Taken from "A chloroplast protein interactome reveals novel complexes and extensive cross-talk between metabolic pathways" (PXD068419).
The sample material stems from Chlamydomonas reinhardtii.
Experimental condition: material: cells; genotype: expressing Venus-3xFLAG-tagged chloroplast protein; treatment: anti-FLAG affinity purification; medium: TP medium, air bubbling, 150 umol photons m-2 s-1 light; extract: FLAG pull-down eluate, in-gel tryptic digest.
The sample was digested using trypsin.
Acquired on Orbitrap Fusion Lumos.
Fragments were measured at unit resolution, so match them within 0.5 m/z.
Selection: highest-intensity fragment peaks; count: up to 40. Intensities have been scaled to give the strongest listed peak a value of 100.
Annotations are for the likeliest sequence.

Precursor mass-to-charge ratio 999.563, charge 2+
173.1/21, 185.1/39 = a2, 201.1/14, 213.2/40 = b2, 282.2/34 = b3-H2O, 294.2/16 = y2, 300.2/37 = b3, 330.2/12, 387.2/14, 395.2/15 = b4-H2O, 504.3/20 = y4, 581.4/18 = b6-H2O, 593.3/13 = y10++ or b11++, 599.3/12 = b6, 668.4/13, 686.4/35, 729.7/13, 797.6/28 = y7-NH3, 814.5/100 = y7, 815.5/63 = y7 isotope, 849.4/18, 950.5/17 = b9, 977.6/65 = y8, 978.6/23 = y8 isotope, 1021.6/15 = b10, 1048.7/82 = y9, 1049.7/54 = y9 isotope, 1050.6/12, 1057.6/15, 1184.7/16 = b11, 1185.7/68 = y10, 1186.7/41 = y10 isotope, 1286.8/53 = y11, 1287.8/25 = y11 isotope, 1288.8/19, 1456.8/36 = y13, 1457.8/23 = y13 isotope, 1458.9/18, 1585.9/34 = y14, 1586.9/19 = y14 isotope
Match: VLSIEGLTHAYPGRPLFK
Probability correct: 0.99
Not ruled out: n/a
Mods: none
Formula: C94H148N24O24
Calculated mass: 1997.1098 Da
Matched intensity: 83%
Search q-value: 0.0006